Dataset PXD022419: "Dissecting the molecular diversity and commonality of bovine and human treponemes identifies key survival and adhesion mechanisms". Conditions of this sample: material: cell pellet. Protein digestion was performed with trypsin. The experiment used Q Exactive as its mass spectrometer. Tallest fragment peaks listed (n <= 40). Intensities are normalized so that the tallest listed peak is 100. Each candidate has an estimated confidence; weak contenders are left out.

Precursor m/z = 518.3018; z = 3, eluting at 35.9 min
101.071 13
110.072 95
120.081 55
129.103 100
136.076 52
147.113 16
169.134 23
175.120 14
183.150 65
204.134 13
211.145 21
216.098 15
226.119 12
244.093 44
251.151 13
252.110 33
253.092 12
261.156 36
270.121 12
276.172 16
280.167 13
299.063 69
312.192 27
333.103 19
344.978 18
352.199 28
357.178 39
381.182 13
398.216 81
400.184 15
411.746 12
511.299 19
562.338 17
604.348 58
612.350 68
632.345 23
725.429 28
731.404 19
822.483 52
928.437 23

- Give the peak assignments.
  129.103 = y1-H2O | 110.072 = imm(H) | 398.216 = y3 | 612.350 = y5 | 183.150 = int(PI-CO) | 604.348 = a5 | 120.081 = imm(F) | 822.483 = y7 | 244.093 = int(NE) | 357.178 = int(NEI) | 261.156 = y2 | 252.110 = int(HN) | 352.199 = int(TIH) | 725.429 = y6 | 312.192 = int(PIT) | 632.345 = b5 | 211.145 = int(PI) | 511.299 = y4 | 731.404 = b6 | 562.338 = int(PITIH) | 147.113 = y1 | 276.172 = b2 | 216.098 = int(NE-CO) | 251.151 = int(IH) | 411.746 = y7^2+

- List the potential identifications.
  1. FKNEIVPITIHNK [very strong]

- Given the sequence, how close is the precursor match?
  m/z calculated: 518.2997. Resulting error: +4.0 ppm.

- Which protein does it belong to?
  Acetyl-CoA C-acetyltransferase (HMPREF9195_01621, A0AA87TEM2, Treponema medium), residues 198 to 210.